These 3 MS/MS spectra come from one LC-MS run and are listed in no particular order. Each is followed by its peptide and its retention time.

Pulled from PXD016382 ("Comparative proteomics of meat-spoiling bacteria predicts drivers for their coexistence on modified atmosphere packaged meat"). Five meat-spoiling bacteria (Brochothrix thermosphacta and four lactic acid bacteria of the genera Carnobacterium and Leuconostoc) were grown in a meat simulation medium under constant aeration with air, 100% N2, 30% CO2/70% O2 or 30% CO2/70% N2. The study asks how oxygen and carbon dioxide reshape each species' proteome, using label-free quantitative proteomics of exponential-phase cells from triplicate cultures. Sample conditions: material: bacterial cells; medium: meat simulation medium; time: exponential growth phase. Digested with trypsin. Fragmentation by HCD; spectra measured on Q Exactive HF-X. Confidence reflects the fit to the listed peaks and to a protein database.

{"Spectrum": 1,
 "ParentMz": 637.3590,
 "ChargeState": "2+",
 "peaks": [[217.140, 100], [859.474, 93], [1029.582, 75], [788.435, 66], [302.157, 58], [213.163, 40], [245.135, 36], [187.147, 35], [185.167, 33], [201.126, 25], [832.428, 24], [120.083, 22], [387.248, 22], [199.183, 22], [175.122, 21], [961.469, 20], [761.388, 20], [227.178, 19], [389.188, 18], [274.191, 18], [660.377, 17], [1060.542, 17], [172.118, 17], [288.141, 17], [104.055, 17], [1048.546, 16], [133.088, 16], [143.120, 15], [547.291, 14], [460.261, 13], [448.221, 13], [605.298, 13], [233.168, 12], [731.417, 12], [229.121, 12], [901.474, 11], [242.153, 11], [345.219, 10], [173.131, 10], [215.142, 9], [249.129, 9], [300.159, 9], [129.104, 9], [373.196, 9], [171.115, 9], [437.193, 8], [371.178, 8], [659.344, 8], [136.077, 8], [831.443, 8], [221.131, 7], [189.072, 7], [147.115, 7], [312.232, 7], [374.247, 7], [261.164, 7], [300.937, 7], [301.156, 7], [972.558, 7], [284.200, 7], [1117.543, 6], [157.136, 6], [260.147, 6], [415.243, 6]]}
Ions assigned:
y1 +R: 175.122
y4 +TGD: 448.221
y5 +V: 547.291
y6 +L: 660.377
y7 +A: 731.417
y8 +G: 788.435
y9 +A: 859.474
y10 +I: 972.558
y11 +G: 1029.582
b2 +MI: 245.135
b3 +G: 302.157
b4 +I: 415.243
a2: 217.140
a4: 387.248
internal IG-CO: 143.120
internal IG: 171.115
internal VT-CO: 173.131
internal LV-CO: 185.167
internal VT: 201.126
internal LV: 213.163
internal GIA: 242.153
internal IGI: 284.200
imm M: 104.055
Proposed sequence: MIGIAGALVTGDR
Match probability: 99%
Recorded at 53.2 min

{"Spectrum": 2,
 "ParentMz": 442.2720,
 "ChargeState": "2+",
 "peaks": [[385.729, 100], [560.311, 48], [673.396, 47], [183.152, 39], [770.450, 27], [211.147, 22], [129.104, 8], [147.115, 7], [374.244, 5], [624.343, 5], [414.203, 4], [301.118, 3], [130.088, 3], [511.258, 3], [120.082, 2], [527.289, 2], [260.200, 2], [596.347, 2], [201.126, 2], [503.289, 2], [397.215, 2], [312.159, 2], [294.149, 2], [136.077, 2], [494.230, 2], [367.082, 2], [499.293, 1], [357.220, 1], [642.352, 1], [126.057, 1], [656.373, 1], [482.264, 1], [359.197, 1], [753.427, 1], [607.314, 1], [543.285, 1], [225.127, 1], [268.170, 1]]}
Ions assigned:
y1 +K: 147.115
y2 +L: 260.200
y3 +N: 374.244
y4 +E: 503.289
y5 +G: 560.311
y6 +L: 673.396
y7 +P: 770.450
y7++: 385.729
b2 +LP: 211.147
b6: 624.343
y1-H2O: 129.104
y1-NH3: 130.088
y3-NH3: 357.220
y5-NH3: 543.285
y6-NH3: 656.373
y7-NH3: 753.427
b6-NH3: 607.314
a2: 183.152
a6: 596.347
internal PLG: 268.170
internal GEN: 301.118
internal PLGE: 397.215
internal LGEN: 414.203
internal PLGEN: 511.258
Proposed sequence: LPLGENLK
Match probability: 99%
Recorded at 44.6 min

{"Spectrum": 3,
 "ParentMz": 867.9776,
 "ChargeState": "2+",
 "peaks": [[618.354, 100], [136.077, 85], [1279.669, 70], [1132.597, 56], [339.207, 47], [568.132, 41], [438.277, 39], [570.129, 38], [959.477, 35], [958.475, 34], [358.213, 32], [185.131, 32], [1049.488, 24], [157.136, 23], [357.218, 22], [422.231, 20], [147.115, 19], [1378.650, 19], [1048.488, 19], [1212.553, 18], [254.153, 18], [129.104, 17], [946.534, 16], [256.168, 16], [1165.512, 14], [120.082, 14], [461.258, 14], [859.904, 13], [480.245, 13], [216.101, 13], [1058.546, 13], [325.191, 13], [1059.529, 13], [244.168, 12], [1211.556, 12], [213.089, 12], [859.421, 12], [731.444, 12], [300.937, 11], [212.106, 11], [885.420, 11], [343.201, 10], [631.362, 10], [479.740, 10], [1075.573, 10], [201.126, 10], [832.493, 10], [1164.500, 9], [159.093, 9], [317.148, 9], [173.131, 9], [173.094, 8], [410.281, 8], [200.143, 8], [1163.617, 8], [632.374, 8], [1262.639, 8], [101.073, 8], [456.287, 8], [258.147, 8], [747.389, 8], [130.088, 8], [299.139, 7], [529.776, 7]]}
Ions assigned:
y1 +K: 147.115
y4 +SST: 422.231
y6 +PV: 618.354
y7 +L: 731.444
y8 +T: 832.493
y9 +N: 946.534
y10 +E: 1075.573
y11 +G: 1132.597
y12 +F: 1279.669
b2 +AI: 185.131
b3 +A: 256.168
b4 +T: 357.218
b5 +V: 456.287
y1-H2O: 129.104
y1-NH3: 130.088
y10-NH3: 1058.546
y10-NH3++: 529.776
y12-NH3: 1262.639
b4-H2O: 339.207
b5-H2O: 438.277
a2: 157.136
internal AT: 173.094
internal TV-CO: 173.131
internal TV: 201.126
internal NT: 216.101
imm F: 120.082
Proposed sequence: AIATVFGENTLPVSSTK
Match probability: 99%
Recorded at 52.0 min